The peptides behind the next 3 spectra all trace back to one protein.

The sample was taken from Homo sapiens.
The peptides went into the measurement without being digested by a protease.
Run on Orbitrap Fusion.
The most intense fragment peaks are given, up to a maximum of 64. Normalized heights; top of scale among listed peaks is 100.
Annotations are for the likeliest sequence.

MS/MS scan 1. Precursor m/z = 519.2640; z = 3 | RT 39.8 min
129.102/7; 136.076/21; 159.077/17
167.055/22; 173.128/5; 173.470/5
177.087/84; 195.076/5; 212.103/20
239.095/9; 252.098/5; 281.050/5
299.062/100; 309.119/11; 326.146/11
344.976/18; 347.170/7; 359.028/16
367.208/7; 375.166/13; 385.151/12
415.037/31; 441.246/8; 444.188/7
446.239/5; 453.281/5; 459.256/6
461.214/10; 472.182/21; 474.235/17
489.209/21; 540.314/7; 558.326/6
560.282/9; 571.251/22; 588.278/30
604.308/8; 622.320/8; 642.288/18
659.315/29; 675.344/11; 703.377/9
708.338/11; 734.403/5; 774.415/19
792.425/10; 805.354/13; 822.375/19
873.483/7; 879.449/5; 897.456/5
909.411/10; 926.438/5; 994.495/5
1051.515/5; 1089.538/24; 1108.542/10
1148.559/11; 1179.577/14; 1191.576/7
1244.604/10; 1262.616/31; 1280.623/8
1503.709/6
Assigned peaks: 177.09 (y_2 +TG); 734.40 (y_8); 212.10 (b_2 +NP); 326.15 (b_4 +GG); 489.21 (b_5 +Y); 588.28 (b_6 +V); 659.32 (b_7 +A); 822.38 (b_8 +Y); 909.41 (b_9 +S); 1108.54 (b_11 +KA); 1179.58 (b_12 +A); 1280.62 (b_13 +T); 159.08 (y_2-H2O); 879.45 (y_9-H2O); 195.08 (b_2-NH3); 252.10 (b_3-NH3); 309.12 (b_4-NH3); 472.18 (b_5-NH3); 571.25 (b_6-NH3); 642.29 (b_7-NH3); 805.35 (b_8-NH3); 1262.62 (b_13-H2O); 461.21 (a_5); 560.28 (a_6); 375.17 (internal PGGY); 474.24 (internal PGGYV); 136.08 (imm(Y))
Sequence: NPGGYVAYSKAATVTG - confident, 99%

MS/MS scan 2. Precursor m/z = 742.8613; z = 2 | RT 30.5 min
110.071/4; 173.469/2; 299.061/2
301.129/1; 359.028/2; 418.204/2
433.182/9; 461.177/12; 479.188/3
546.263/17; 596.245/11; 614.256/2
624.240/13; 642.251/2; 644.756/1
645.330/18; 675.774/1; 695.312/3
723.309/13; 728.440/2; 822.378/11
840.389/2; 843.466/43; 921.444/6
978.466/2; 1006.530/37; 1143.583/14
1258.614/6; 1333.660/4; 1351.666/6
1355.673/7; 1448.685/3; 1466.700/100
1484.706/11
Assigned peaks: 418.20 (y_3 +QRD); 546.26 (y_5 +GA); 645.33 (y_6 +V); 843.47 (y_8 +VV); 1006.53 (y_9 +Y); 1143.58 (y_10 +H); 1258.61 (y_11 +D); 1355.67 (y_12 +P); 479.19 (b_4); 642.25 (b_5 +Y); 840.39 (b_7 +VV); 1351.67 (b_12); 461.18 (b_4-H2O); 624.24 (b_5-H2O); 723.31 (b_6-H2O); 822.38 (b_7-H2O); 921.44 (b_8-H2O); 978.47 (b_9-H2O); 1333.66 (b_12-H2O); 614.26 (a_5); 1484.71 (precursor); 301.13 (internal HY); 110.07 (imm(H))
Sequence: EPDHYVVVGAQRD - confident, 99%

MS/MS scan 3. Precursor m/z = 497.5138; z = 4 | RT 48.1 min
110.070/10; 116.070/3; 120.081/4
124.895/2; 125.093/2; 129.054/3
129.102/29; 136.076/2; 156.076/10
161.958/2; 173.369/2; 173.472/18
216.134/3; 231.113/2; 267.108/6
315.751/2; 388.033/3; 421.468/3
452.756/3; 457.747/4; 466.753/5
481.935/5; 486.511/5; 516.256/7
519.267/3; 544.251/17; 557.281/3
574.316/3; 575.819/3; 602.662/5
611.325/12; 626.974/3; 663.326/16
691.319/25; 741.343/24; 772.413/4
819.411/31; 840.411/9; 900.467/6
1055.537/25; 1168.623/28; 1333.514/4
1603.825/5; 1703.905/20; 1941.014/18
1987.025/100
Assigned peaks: 156.08 (y_1 +H); 741.34 (y_5); 840.41 (y_6 +V); 1055.54 (y_8 +SK); 1168.62 (y_9 +L); 481.94 (y_11^3 +FK); 544.25 (b_4); 691.32 (b_5 +F); 819.41 (b_6 +K); 466.75 (b_7^2 +L); 574.32 (b_9^2 +SK); 1703.91 (b_13); 611.33 (b_14^3 +Q); 267.11 (y_2-NH3); 519.27 (y_8-H2O^2); 457.75 (b_7-H2O^2); 231.11 (a_2); 516.26 (a_4); 663.33 (a_5); 1987.03 (precursor); 216.13 (internal SK); 557.28 (internal VWRD); 110.07 (imm(H)); 120.08 (imm(F))
Sequence: [-17.0265]-QFREFKLSKVWRDQH - confident, 99%

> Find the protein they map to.
Transferrin receptor protein 1 (TFRC, P02786).

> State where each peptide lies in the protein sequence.
QFREFKLSKVWRDQH (172-186), NPGGYVAYSKAATVTG (215-230), EPDHYVVVGAQRD (398-410).

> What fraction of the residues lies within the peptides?
Coverage = 44/760 residues = 6%.